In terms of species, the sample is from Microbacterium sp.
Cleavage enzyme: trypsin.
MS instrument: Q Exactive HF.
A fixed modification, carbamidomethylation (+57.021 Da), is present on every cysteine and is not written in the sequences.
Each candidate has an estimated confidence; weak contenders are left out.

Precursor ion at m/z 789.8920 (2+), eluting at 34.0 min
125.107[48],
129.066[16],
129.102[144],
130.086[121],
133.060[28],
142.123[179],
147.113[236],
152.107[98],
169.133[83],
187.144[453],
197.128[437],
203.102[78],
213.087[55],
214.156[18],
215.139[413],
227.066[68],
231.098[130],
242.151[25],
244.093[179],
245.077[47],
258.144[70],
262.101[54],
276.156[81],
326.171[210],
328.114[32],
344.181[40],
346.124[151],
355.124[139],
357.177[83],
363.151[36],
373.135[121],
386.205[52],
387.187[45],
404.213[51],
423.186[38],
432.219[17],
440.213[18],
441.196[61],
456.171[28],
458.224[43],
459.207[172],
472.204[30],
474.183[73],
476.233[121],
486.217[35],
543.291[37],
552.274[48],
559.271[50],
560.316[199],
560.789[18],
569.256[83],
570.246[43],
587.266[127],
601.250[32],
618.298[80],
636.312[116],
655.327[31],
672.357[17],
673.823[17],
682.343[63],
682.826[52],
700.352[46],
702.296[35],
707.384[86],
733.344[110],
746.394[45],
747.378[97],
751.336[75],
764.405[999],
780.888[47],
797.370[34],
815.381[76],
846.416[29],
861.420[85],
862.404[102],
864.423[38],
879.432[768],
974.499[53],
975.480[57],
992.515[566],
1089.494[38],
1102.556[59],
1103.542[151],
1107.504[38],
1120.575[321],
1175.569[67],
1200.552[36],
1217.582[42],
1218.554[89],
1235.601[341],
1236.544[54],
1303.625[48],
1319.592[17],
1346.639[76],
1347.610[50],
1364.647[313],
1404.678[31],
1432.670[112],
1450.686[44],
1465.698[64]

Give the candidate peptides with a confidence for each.
LTEDQLDGFRQEK
Certainty: high

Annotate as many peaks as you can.
764.405 is y6, 879.432 is y7, 992.515 is y8, 187.144 is a2, 197.128 is b2-H2O, 215.139 is b2, 1235.601 is y10, 1120.575 is y9, 1364.647 is y11, 147.113 is y1, 326.171 is b3-H2O, 560.316 is y4, 244.093 is DQ internal, 459.207 is b4, 346.124 is TED internal, 1103.542 is y9-NH3, 129.102 is y1-H2O, 355.124 is EDQ-H2O internal, 231.098 is TE internal, 587.266 is b5, 373.135 is EDQ internal, 130.086 is y1-NH3, 1432.670 is b12, 733.344 is y12(2+), 862.404 is y7-NH3, 747.378 is y6-NH3, 707.384 is y5, 861.420 is y7-H2O, 357.177 is DQL internal, 569.256 is b5-H2O, 276.156 is y2, 618.298 is y10(2+), 203.102 is TE-CO internal, 815.381 is b7, 1346.639 is y11-H2O, 474.183 is TEDQ internal, 258.144 is y2-H2O, 227.066 is ED-H2O internal, 1175.569 is b10, 1465.698 is y12, 682.343 is b6-H2O, 441.196 is b4-H2O, 1102.556 is y9-H2O, 213.087 is TE-H2O internal, 974.499 is y8-H2O, 386.205 is y3-H2O, 682.826 is y11(2+), 404.213 is y3, 1347.610 is y11-NH3, 559.271 is a5, 1303.625 is b11, 552.274 is y9-NH3(2+), 245.077 is ED internal, 780.888 is prec-H2O(2+), 700.352 is b6, 387.187 is y3-NH3, 746.394 is y6-H2O, 570.246 is b5-NH3, 1217.582 is y10-H2O, 344.181 is b3, 543.291 is y4-NH3, 486.217 is EDQL internal, 797.370 is b7-H2O, 328.114 is TED-H2O internal, 1404.678 is a12, 472.204 is DQLD internal, 242.151 is QL internal, 214.156 is QL-CO internal, 560.789 is y9(2+), 673.823 is y11-H2O(2+), 672.357 is a6

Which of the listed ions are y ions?
y1, y2, y3, y4, y5, y6, y7, y8, y9, y10, y11 and y12.

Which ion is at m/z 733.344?
The peak at m/z 733.344 is y12(2+): the last 12 residues (TEDQLDGFRQEK), charge 2+.